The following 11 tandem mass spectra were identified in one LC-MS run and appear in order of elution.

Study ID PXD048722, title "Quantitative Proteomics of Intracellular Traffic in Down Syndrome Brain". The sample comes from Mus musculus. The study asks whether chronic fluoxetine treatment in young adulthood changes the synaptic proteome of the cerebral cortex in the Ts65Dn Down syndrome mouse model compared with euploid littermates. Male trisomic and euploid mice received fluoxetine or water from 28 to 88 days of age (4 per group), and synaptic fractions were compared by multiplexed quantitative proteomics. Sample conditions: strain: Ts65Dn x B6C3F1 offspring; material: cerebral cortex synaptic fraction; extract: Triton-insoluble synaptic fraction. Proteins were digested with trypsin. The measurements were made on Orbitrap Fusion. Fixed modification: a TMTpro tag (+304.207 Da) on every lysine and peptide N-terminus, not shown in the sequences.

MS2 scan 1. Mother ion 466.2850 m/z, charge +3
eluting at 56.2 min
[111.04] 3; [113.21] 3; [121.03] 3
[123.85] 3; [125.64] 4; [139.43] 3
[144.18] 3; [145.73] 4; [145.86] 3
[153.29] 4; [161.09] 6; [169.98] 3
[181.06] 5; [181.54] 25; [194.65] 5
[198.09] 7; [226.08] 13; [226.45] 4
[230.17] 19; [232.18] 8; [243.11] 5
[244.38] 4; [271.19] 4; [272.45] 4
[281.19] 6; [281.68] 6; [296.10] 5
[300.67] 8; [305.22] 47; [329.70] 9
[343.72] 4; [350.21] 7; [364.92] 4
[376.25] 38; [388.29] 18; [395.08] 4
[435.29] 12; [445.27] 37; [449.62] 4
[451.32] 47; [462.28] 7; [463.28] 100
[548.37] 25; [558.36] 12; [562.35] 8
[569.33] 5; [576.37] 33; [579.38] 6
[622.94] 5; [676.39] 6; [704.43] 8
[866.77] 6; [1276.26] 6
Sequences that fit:
1. ASLQNQK | 98%
Mods: only the fixed ones
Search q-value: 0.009
Protein: VPS9 domain-containing protein 1 (Vps9d1, Q8C190)
Measured neutral mass: 1395.833 Da
Marked peaks: int QN = 243.11, y2-17^2 = 281.68, tag ion = 305.22, b1 = 376.25, a2 = 435.29, b2-18 = 445.27, y1 = 451.32, b2 = 463.28, a3 = 548.37, b3-18 = 558.36, y2-17 = 562.35, b3 = 576.37, y2 = 579.38, y3-17 = 676.39, b4 = 704.43

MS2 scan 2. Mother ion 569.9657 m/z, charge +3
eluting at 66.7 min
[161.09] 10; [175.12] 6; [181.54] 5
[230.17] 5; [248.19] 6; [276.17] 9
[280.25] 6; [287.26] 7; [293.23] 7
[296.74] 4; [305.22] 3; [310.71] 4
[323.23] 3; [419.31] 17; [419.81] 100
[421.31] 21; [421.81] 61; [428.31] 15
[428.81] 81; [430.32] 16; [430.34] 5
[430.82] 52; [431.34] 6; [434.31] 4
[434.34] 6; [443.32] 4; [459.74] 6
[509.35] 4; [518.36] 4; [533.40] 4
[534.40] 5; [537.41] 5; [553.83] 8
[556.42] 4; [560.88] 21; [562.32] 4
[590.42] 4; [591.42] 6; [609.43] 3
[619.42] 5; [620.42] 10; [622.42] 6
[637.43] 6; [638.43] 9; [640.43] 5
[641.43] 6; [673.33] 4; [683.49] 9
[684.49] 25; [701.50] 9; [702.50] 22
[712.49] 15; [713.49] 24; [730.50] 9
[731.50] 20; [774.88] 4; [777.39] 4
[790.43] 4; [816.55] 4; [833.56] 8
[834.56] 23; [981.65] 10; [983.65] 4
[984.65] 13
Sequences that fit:
1. EQLDEVERETR | 90%
Mods: only the fixed ones
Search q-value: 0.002
Protein: Intersectin-1 (Itsn1, Q9Z0R4)
Measured neutral mass: 1706.875 Da
Marked peaks: y1 = 175.12, y2 = 276.17, tag ion = 305.22, y7^2 = 459.74, b2 = 562.32, y5-17 = 673.33, b4 = 790.43

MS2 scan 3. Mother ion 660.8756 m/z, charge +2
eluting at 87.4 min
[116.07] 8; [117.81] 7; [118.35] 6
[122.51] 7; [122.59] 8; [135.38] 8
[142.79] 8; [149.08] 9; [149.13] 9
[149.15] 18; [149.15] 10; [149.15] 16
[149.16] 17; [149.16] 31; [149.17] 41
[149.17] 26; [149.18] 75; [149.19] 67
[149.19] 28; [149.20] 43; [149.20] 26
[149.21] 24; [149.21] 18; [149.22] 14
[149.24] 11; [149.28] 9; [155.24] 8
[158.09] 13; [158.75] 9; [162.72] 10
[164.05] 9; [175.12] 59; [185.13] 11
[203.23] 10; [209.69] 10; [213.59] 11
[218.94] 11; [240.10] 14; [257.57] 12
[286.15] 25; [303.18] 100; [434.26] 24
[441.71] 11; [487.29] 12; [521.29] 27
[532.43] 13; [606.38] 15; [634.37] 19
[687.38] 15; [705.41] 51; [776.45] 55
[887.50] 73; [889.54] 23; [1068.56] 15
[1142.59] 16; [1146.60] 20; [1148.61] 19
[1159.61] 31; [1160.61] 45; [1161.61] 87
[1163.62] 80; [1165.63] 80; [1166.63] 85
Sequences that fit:
1. ESLAAIEQR | 99%
Mods: only the fixed ones
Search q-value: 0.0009
Measured neutral mass: 1319.737 Da
Marked peaks: y1-17 = 158.09, y1 = 175.12, y2-17 = 286.15, y2 = 303.18, b1 = 434.26, b2 = 521.29, a3 = 606.38, b3 = 634.37, y6 = 687.38, b4 = 705.41, b5 = 776.45, y8 = 887.50, b6 = 889.54

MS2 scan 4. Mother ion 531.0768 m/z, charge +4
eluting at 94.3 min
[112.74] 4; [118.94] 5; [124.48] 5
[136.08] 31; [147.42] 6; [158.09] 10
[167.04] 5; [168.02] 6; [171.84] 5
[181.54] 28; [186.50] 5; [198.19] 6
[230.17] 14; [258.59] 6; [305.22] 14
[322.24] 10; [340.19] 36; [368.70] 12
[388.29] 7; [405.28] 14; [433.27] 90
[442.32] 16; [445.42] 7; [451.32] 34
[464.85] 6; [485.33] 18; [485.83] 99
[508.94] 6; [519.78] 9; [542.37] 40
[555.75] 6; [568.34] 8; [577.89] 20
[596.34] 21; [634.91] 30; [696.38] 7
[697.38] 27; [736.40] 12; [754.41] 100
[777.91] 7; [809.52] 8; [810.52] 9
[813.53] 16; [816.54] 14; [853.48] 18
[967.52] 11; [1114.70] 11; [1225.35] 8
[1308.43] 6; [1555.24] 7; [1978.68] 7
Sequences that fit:
1. QYTGVNAISKK | 99%
Mods: only the fixed ones
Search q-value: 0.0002
Protein: Actin-related protein 3 (Actr3, Q99JY9)
Measured neutral mass: 2120.278 Da
Marked peaks: immonium Y = 136.08, tag ion = 305.22, a1 = 405.28, b1 = 433.27, y2^2 = 442.32, y1 = 451.32, y3^2 = 485.83, y4^2 = 542.37, a2 = 568.34, y5^2 = 577.89, b2 = 596.34, y6^2 = 634.91, b3 = 697.38, b4-18 = 736.40, b4 = 754.41, b5 = 853.48, b6 = 967.52

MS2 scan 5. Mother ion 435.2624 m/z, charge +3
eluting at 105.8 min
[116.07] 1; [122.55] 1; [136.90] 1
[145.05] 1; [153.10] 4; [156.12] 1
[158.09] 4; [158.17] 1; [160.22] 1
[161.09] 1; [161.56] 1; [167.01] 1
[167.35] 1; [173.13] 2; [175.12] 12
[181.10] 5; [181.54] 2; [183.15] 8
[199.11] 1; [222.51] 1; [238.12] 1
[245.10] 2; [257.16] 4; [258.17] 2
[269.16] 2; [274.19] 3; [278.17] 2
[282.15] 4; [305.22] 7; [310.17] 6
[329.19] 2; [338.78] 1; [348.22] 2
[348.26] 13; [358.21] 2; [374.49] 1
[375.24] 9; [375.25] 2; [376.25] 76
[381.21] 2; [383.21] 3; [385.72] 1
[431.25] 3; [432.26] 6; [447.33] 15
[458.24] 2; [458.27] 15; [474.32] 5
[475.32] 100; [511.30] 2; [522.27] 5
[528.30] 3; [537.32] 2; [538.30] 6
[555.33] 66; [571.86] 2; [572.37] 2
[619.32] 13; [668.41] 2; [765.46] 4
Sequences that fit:
1. AVPLPM[+15.9949]TVR | 99%
Mods: oxidation on M6
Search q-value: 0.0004
Measured neutral mass: 1302.765 Da
Marked peaks: y1-17 = 158.09, y1 = 175.12, int PM[+15.9949] = 245.10, y2-17 = 257.16, y2 = 274.19, y5-64^2 = 278.17, tag ion = 305.22, y5^2 = 310.17, a1 = 348.26, y3-17 = 358.21, y3 = 375.24, b1 = 376.25, a2 = 447.33, y4-64 = 458.27, b2 = 475.32, y4 = 522.27, y5-64 = 555.33, b3 = 572.37, y5 = 619.32, y6-64 = 668.41, y7-64 = 765.46

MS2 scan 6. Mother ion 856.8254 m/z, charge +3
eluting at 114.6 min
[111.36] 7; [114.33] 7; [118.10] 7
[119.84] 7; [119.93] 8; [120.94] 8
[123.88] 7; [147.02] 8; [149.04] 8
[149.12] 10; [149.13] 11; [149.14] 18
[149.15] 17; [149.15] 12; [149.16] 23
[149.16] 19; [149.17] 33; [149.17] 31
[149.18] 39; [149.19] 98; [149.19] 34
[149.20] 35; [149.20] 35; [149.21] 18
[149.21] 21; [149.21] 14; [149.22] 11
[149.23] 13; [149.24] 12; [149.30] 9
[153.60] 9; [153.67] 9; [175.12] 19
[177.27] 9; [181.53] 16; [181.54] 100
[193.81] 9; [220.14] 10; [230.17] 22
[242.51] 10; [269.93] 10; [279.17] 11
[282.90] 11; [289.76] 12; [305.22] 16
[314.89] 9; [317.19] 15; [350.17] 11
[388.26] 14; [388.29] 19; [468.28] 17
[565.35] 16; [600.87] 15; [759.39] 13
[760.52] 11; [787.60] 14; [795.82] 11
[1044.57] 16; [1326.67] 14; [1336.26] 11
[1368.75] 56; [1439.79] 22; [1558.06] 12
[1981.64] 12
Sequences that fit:
1. YTQKAPQVSTPTLVEAAR | 90%
Mods: only the fixed ones
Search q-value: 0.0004
Protein: Albumin (Alb, P07724)
Measured neutral mass: 2567.454 Da
Marked peaks: y1 = 175.12, tag ion = 305.22, y3 = 317.19, b1 = 468.28, b4^2 = 565.35, b5^2 = 600.87, y10 = 1044.57, y13 = 1368.75, y14 = 1439.79

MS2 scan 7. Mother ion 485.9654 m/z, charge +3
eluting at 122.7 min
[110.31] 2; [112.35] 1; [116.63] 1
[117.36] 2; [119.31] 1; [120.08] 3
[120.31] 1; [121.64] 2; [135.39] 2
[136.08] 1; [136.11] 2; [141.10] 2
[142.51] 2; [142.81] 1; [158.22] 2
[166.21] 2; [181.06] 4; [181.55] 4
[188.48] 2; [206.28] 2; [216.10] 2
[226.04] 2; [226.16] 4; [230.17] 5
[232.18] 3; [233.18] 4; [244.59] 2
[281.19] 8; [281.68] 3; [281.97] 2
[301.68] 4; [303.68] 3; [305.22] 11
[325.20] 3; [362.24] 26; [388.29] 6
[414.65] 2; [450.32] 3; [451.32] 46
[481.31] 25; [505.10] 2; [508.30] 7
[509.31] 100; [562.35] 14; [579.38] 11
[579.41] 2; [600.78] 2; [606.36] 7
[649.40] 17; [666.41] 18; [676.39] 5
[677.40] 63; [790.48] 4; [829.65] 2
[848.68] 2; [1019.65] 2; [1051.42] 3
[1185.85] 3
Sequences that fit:
1. GFPALSQK | 99%
Mods: only the fixed ones
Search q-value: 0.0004
Measured neutral mass: 1454.874 Da
Marked peaks: immonium F = 120.08, int SQ = 216.10, y1^2 = 226.16, y2-17^2 = 281.68, tag ion = 305.22, y3-17^2 = 325.20, b1 = 362.24, y1 = 451.32, a2 = 481.31, b2 = 509.31, y2-17 = 562.35, y2 = 579.38, b3 = 606.36, a4 = 649.40, y3 = 666.41, b4 = 677.40, b5 = 790.48

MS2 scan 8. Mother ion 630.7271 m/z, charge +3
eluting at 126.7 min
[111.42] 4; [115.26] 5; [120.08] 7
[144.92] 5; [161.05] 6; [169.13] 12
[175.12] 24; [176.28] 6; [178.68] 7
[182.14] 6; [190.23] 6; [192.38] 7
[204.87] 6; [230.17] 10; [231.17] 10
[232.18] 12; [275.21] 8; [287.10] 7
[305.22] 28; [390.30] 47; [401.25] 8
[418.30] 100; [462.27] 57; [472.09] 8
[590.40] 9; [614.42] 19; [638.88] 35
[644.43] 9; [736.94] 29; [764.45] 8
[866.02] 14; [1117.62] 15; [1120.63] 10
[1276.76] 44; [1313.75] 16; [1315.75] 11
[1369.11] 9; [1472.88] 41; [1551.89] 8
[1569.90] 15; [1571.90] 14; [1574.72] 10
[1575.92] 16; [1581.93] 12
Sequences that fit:
1. LPVPAVKDTVSR | 90%
Mods: only the fixed ones
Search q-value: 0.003
Protein: Carnitine O-palmitoyltransferase 1, liver isoform (Cpt1a, P97742)
Measured neutral mass: 1889.159 Da
Marked peaks: y1 = 175.12, tag ion = 305.22, a1 = 390.30, b1 = 418.30, y4 = 462.27, b3 = 614.42, y9^2 = 638.88, y11^2 = 736.94, y9 = 1276.76, y11 = 1472.88

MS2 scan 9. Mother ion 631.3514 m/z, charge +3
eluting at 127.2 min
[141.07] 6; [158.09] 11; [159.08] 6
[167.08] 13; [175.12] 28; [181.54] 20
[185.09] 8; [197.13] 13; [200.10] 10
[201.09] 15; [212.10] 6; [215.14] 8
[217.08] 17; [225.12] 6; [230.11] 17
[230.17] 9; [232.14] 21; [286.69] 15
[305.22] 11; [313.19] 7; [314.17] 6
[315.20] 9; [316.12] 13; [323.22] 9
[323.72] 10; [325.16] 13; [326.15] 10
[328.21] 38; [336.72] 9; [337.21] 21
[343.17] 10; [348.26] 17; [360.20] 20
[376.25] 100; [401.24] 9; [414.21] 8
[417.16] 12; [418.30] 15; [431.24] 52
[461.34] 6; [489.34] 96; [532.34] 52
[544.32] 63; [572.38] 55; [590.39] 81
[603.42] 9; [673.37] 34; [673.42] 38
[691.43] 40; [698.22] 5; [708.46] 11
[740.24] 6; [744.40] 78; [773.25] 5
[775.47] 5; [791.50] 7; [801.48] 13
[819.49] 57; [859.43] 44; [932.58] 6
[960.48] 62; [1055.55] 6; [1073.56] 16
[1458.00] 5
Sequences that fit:
1. ALTTQLTDAELAQGR | 99%
Mods: only the fixed ones
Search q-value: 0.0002
Protein: NAD-dependent malic enzyme, mitochondrial (Me2, Q99KE1)
Measured neutral mass: 1891.032 Da
Marked peaks: y1-17 = 158.09, y1 = 175.12, int LT-18 = 197.13, int AQ = 200.10, int AE = 201.09, int TQ-18 = 212.10, int LT = 215.14, int TD = 217.08, int TQ = 230.11, y2 = 232.14, tag ion = 305.22, int LAQ = 313.19, int AEL = 314.17, int DAE = 316.12, y3-17 = 343.17, a1 = 348.26, y3 = 360.20, b1 = 376.25, y4-17 = 414.21, int TDAE = 417.16, y4 = 431.24, a2 = 461.34, b2 = 489.34, y5 = 544.32, b3-18 = 572.38, b3 = 590.39, y6 = 673.37, b4-18 = 673.42, b4 = 691.43, y7 = 744.40, a5 = 791.50, b5-18 = 801.48, b5 = 819.49, y8 = 859.43, b6 = 932.58, y9 = 960.48, y10-18 = 1055.55, y10 = 1073.56

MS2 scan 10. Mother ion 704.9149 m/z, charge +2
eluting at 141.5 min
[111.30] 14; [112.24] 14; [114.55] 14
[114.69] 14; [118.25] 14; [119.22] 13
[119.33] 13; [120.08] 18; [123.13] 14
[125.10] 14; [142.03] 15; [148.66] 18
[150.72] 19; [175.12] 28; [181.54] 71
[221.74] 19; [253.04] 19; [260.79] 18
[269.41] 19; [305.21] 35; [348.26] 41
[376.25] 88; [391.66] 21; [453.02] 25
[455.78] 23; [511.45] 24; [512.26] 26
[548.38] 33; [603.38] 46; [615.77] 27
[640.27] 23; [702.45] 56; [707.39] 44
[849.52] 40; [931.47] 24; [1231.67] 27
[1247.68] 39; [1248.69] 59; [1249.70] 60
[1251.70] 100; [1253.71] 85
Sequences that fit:
1. AINVFISANR | 99%
Mods: only the fixed ones
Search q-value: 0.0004
Protein: Programmed cell death protein 10 (Pdcd10, Q8VE70)
Measured neutral mass: 1407.815 Da
Marked peaks: immonium F = 120.08, y1 = 175.12, tag ion = 305.21, a1 = 348.26, b1 = 376.25, b3 = 603.38, b4 = 702.45, y6 = 707.39, b5 = 849.52

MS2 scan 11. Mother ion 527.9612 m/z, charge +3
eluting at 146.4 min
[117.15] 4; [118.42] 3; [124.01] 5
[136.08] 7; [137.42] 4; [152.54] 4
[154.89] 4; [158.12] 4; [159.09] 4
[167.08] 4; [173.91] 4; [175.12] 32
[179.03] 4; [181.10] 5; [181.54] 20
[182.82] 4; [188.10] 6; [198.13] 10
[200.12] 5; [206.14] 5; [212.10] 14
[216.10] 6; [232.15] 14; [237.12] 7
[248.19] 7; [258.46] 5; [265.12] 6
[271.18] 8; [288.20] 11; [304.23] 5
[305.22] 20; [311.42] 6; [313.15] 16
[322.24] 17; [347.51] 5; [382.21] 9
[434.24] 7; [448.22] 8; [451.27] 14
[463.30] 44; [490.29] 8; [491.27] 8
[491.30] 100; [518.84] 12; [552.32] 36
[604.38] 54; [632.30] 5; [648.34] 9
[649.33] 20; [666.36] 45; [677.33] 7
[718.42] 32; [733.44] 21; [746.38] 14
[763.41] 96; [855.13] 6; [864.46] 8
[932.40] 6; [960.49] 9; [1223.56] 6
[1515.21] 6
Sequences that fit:
1. WLNTPNTYLR | 99%
Mods: only the fixed ones
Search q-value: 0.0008
Protein: Beta-adducin (Add2, Q9QYB8)
Measured neutral mass: 1580.862 Da
Marked peaks: immonium Y = 136.08, immonium W = 159.09, y1 = 175.12, int NT-28 = 188.10, int PN = 212.10, int NT = 216.10, int TY-28 = 237.12, int TY = 265.12, y2-17 = 271.18, y2 = 288.20, tag ion = 305.22, int NTP = 313.15, y6^2 = 382.21, y3-17 = 434.24, y3 = 451.27, a1 = 463.30, b1 = 491.30, y4 = 552.32, b2 = 604.38, y5-18 = 648.34, y5-17 = 649.33, y5 = 666.36, b3 = 718.42, y6-17 = 746.38, y6 = 763.41, y7 = 864.46, y8-18 = 960.49